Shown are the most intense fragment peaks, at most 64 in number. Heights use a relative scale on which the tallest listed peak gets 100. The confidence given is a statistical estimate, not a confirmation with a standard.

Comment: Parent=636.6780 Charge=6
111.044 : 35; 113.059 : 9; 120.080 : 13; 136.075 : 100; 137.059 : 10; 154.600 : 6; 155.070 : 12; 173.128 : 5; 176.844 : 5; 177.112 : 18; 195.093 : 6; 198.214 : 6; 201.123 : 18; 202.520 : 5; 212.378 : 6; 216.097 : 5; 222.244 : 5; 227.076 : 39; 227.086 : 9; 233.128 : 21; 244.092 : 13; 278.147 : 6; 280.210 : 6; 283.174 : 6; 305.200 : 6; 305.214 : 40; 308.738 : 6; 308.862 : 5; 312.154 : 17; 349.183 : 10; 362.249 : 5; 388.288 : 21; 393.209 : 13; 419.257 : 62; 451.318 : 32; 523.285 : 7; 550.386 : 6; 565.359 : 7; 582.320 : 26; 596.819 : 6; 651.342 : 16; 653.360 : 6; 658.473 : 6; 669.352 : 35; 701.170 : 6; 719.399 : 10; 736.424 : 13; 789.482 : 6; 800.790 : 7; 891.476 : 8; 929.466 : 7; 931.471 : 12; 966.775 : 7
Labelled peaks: 136.075 [imm Y], 305.214 [intact tag], 419.257 [b1], 451.318 [y1], 565.359 [y2], 582.320 [b2], 651.342 [b3-18], 669.352 [b3], 719.399 [y4-17], 736.424 [y4], 789.482 [int. LK(+304.21)DQ], 929.466 [b5]
Call: (+304.21)-NYSPYYNTIDDLK(+304.21)DQIVDLTVGNNK(+304.21)
Conf.: fairly high, 90%
Other candidates: -
PTMs: a TMTpro tag on the N-terminus, a TMTpro tag on K13 and a TMTpro tag on K25; Calculated monoisotopic mass: 3814.0247 Da; Backbone bonds with an ion: 7 of 24; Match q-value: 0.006; Protein: Keratin, type I cytoskeletal 9 (KRT9, P35527)

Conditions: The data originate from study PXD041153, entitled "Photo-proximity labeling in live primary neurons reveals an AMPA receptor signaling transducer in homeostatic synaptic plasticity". Derived from Rattus norvegicus. Sample details: material: primary neurons. The enzyme used for digestion was trypsin. Which instrument? Orbitrap Exploris 480. Multiply charged fragments may be listed at their singly charged m/z, since the data were charge-deconvoluted.